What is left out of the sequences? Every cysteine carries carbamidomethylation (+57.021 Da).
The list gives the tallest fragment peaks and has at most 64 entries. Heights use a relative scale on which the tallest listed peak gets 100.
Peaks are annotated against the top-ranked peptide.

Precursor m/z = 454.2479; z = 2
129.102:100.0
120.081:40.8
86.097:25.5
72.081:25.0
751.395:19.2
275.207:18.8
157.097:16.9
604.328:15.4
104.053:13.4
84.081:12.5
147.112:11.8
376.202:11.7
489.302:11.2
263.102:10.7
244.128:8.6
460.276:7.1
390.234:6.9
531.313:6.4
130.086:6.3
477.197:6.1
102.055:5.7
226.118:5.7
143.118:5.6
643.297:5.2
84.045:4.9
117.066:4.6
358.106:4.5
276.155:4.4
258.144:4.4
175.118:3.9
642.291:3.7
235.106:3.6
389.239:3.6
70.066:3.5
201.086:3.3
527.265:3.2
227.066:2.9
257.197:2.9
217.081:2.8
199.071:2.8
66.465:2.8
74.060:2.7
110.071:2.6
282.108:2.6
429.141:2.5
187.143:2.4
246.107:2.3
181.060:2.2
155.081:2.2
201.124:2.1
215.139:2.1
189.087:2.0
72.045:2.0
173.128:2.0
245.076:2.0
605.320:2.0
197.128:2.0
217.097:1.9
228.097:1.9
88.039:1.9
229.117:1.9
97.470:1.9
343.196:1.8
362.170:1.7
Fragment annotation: 129.102 -> a(2), 120.081 -> imm(F), 72.081 -> imm(V), 751.395 -> y(6), 275.207 -> y(2), 157.097 -> b(2), 604.328 -> y(5), 84.081 -> imm(K-NH3), 147.112 -> y(1), 376.202 -> y(6) 2+, 489.302 -> y(4), 263.102 -> int(FD), 244.128 -> int(DK), 390.234 -> y(3), 130.086 -> y(1)-NH3, 477.197 -> int(FDVD), 235.106 -> int(FD-CO), 257.197 -> y(2)-H2O, 88.039 -> imm(D), 343.196 -> int(VDK), 362.170 -> int(VFD)
Peptide call: GVFDVDKK (almost certain, 99%)
PTMs: none
Monoisotopic mass: 906.4811 Da
Error: +0.2 ppm
From protein: Succinyl-CoA:3-ketoacid coenzyme A transferase 1, mitochondrial (Oxct1, Q9D0K2)
Species: Mus musculus

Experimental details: Organism(s): Mus musculus. Sample conditions: genotype: wild type. Proteins were cut into peptides with trypsin. These are HCD spectra acquired on Q Exactive Plus.